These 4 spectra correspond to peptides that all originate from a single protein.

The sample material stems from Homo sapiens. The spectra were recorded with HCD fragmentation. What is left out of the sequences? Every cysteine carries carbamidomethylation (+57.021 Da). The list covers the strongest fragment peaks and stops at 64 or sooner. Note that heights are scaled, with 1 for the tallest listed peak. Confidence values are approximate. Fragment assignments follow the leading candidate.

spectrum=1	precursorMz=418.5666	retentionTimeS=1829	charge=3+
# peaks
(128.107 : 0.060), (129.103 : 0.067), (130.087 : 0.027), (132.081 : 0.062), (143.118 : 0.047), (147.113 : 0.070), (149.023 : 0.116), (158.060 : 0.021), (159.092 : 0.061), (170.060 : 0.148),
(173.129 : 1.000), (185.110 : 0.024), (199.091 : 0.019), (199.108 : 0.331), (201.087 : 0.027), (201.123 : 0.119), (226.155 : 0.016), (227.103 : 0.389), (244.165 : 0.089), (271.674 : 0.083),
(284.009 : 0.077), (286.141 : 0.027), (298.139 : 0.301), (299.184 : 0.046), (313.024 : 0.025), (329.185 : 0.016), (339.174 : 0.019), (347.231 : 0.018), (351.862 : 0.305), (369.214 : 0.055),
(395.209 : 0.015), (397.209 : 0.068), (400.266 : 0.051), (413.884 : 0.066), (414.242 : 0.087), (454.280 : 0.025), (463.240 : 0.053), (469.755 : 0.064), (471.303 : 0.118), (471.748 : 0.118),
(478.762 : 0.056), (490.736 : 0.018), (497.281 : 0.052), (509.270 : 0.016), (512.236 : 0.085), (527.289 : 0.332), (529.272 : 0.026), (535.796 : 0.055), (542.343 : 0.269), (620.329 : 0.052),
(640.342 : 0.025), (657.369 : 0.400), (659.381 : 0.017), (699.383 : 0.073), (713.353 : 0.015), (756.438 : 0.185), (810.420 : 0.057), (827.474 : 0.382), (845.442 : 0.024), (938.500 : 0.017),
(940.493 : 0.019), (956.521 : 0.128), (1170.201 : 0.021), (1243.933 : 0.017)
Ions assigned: 147.113 (y1) | 244.165 (y2) | 400.266 (y3) | 471.303 (y4) | 542.343 (y5) | 271.674 (y5(2+)) | 657.369 (y6) | 329.185 (y6(2+)) | 756.438 (y7) | 827.474 (y8) | 414.242 (y8(2+)) | 956.521 (y9) | 478.762 (y9(2+)) | 527.289 (y10(2+)) | 351.862 (y10(3+)) | 201.123 (b2) | 129.103 (y1-H2O) | 130.087 (y1-NH3) | 226.155 (y2-H2O) | 454.280 (y4-NH3) | 640.342 (y6-NH3) | 938.500 (y9-H2O) | 469.755 (y9-H2O(2+)) | 173.129 (a2) | 199.108 (internal PE-CO) | 201.087 (internal EA) | 227.103 (internal PE) | 286.141 (internal AVD) | 298.139 (internal PEA) | 299.184 (internal AAR) | 397.209 (internal PEAV) | 512.236 (internal PEAVD)
Peptide candidates:
  SLPEAVDAARPK - 99%

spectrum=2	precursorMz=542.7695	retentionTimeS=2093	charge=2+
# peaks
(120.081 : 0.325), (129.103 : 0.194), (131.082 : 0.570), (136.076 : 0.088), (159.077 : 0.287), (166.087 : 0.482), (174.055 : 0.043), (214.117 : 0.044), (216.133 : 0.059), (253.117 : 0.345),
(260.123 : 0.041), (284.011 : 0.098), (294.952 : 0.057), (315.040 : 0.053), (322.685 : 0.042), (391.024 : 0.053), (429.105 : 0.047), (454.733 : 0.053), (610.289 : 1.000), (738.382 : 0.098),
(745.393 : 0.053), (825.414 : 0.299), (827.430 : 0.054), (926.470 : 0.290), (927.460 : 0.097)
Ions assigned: 166.087 (y1) | 253.117 (y2) | 610.289 (y5) | 738.382 (y6) | 825.414 (y7) | 926.470 (y8) | 159.077 (b2) | 260.123 (b3) | 454.733 (y8-H2O(2+)) | 131.082 (a2) | 216.133 (internal SK) | 120.081 (imm F) | 136.076 (imm Y)
Peptide candidates:
  SATSKPPYSF - 99%

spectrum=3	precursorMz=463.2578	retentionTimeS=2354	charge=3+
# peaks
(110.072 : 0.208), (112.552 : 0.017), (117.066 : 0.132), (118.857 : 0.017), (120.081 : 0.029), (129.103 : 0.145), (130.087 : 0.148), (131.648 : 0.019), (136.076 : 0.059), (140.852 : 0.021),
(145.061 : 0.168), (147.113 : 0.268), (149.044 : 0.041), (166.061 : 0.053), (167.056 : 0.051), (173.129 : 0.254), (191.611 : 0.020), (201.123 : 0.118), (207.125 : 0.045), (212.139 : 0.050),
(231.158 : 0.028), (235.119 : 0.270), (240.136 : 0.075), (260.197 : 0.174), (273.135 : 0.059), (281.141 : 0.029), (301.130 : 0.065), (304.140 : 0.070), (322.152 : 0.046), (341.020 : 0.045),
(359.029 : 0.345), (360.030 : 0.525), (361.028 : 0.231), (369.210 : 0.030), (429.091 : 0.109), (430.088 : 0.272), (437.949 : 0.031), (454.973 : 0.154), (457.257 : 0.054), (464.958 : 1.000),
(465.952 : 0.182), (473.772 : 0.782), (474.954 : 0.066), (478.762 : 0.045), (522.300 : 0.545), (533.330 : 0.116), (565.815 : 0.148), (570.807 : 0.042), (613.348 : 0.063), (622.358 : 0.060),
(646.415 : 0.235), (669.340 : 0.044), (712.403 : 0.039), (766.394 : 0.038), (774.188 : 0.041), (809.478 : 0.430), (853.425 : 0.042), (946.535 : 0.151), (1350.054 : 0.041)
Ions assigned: 147.113 (y1) | 260.197 (y2) | 533.330 (y5) | 646.415 (y6) | 809.478 (y7) | 946.535 (y8) | 473.772 (y8(2+)) | 522.300 (y9(2+)) | 565.815 (y10(2+)) | 622.358 (y11(2+)) | 145.061 (b2) | 129.103 (y1-H2O) | 130.087 (y1-NH3) | 613.348 (y11-H2O(2+)) | 240.136 (b3-H2O) | 281.141 (b6-H2O(2+)) | 117.066 (a2) | 457.257 (precursor-H2O(3+)) | 173.129 (internal SL-CO) | 201.123 (internal SL) | 207.125 (internal PH-CO) | 235.119 (internal PH) | 273.135 (internal HY-CO) | 301.130 (internal HY) | 304.140 (internal SPH-H2O) | 322.152 (internal SPH) | 110.072 (imm H) | 136.076 (imm Y)
Peptide candidates:
  GSLSPHYLSSVIK - 99%

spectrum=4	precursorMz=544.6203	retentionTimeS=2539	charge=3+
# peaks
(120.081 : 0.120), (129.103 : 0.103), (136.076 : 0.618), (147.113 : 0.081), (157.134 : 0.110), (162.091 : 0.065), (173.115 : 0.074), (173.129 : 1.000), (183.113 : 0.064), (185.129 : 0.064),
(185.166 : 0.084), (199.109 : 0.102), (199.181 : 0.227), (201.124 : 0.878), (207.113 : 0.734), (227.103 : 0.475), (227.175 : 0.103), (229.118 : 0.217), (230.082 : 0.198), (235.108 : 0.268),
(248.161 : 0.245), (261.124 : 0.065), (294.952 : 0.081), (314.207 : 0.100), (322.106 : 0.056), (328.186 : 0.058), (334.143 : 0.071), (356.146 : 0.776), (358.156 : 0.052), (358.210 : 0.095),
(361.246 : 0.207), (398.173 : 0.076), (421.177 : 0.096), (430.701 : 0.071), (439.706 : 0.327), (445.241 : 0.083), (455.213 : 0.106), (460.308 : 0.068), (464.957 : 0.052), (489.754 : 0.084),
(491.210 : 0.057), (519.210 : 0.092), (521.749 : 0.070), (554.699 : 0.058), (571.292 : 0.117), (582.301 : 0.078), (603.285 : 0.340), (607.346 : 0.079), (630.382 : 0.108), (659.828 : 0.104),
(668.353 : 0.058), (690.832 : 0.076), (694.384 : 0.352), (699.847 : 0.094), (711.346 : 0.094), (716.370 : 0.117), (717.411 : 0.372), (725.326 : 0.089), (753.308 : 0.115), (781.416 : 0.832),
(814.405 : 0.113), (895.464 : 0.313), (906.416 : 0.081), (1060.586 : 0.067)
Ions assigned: 147.113 (y1) | 358.210 (y3) | 445.241 (y4) | 582.301 (y5) | 711.346 (y6) | 895.464 (y8) | 521.749 (y9(2+)) | 603.285 (y10(2+)) | 659.828 (y11(2+)) | 716.370 (y12(2+)) | 201.124 (b2) | 314.207 (b3) | 129.103 (y1-H2O) | 489.754 (y9-CH4SO(2+)) | 183.113 (b2-H2O) | 173.129 (a2) | 136.076 (imm Y)
Peptide candidates:
  SLLIYM(+15.99)AIEHSPNK - 99%

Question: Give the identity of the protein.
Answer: Forkhead box protein N2 (FOXN2, P32314).

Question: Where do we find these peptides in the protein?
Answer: SLPEAVDAARPK (32-43), SATSKPPYSF (108-117), SLLIYMAIEHSPNK (118-131), GSLSPHYLSSVIK (214-226).

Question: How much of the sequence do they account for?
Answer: The sequence coverage is 49 of 431 residues, equal to 11%.